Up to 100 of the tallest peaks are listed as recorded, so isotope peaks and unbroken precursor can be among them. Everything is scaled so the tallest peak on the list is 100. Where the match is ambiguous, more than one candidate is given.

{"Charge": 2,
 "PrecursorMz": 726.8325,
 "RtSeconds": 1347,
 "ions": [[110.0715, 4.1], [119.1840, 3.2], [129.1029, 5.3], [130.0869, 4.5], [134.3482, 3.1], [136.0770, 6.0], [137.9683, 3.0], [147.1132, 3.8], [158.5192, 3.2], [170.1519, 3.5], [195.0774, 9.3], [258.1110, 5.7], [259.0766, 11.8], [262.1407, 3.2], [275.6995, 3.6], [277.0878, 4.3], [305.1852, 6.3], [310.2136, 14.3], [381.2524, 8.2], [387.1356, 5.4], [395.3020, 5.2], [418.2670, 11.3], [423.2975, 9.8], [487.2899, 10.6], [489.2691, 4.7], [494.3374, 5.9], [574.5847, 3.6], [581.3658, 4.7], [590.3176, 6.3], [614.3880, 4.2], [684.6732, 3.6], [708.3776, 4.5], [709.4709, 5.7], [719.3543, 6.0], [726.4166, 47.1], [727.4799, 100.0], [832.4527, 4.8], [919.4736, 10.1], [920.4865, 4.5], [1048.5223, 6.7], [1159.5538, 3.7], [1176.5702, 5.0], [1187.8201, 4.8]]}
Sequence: EM[Oxidation]QESIETNLDK 0.99
Calculated mass: 1451.6450 Da
Precursor error: +3.8 ppm
Intensity explained: 22%
Species: Saccharomyces cerevisiae
Observed mass: 1451.650 Da
What each peak is: y1 = 147.1132 | y2 = 262.1407 | y4 = 489.2691 | y5 = 590.3176 | y6 = 719.3543 | y7 = 832.4527 | y8 = 919.4736 | y9 = 1048.5223 | y10 = 1176.5702 | b2 = 277.0878 | y1-H2O = 129.1029 | y1-NH3 = 130.0869 | y10-NH3 = 1159.5538 | b2-H2O = 259.0766 | b3-H2O = 387.1356

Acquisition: The origin of the sample is Saccharomyces cerevisiae. The sample: material: mitochondria; genotype: wild type; method: Orbitrap Exploris 480, DDA positive mode. Digestion was done with trypsin. The experiment used HCD for fragmentation.